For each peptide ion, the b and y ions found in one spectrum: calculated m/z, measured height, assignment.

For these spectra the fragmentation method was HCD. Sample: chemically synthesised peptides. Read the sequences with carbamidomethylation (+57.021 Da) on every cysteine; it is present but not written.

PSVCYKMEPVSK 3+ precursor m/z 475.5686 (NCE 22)
147.113	7	y1
185.092	9	b2
215.637	1	y4²⁺
234.145	11	y2
284.160	3	b3
345.678	4	y6²⁺
368.178	4	b6²⁺
409.726	2	y7²⁺
430.266	16	y4
433.699	4	b7²⁺
444.191	5	b4
491.257	3	y8²⁺
498.220	12	b8²⁺
546.746	5	b9²⁺
559.309	6	y5
571.273	14	y9²⁺
596.280	13	b10²⁺
607.254	6	b5
620.807	35	y10²⁺
639.797	7	b11²⁺
664.323	100	y11²⁺
690.349	15	y6
735.349	3	b6
818.444	2	y7
981.507	1	y8
995.432	2	b8
1141.538	1	y9

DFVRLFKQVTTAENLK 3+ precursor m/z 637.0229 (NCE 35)
147.113	87	y1
260.197	33	y2
263.103	24	b2
362.171	11	b3
374.240	13	y3
517.793	65	b8²⁺
567.327	40	b9²⁺
574.320	24	y5
631.356	42	b5
675.367	55	y6
768.414	12	b13²⁺
776.415	100	y7
778.425	67	b6
875.483	52	y8
906.520	90	b7
1003.542	11	y9

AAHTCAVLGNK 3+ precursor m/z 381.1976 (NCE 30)
147.113	23	y1
216.134	6	y4²⁺
261.156	22	y2
271.113	9	b5²⁺
280.140	11	b3
306.632	2	b6²⁺
318.177	66	y3
381.188	17	b4
431.261	100	y4
530.330	14	y5
541.219	25	b5
612.256	53	b6
711.324	10	b7